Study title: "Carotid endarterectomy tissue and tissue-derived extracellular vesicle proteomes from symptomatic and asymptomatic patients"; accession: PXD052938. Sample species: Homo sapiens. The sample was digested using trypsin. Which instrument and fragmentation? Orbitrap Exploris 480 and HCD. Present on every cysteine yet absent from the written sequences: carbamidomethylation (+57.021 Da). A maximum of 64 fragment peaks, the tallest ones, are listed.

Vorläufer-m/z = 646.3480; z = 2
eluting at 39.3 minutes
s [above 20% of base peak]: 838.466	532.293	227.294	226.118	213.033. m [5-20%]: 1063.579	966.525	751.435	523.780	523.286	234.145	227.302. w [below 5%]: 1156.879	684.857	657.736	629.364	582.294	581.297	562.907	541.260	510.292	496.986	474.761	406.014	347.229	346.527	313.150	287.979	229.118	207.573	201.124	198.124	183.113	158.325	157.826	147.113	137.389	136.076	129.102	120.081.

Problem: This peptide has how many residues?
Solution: Length: 12 residues.

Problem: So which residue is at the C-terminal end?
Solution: Lysine (K)

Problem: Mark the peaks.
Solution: {"147.113": "y1 +K", "234.145": "y2 +S", "347.229": "y3 +I", "510.292": "y4 +Y", "751.435": "y7 +GAL", "838.466": "y8 +S", "966.525": "y9 +Q", "1063.579": "y10 +P", "532.293": "y10²⁺", "229.118": "b2 +LD", "541.260": "b5 +PQS", "129.102": "y1-H2O", "474.761": "y9-H2O²⁺", "523.286": "y10-H2O²⁺", "523.780": "y10-NH3²⁺", "581.297": "y11-NH3²⁺", "201.124": "a2", "198.124": "int(PQ-CO)", "226.118": "int(PQ)", "313.150": "int(PQS)", "136.076": "immonium Y"}

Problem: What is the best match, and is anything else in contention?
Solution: LDPQSGALYISK
Match confidence: 99%
Close rivals: none found

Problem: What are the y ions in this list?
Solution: y1, y2, y3, y4, y7, y8, y9 and y10.

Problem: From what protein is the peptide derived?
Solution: CD48 antigen (CD48, P09326), residues 87 to 98.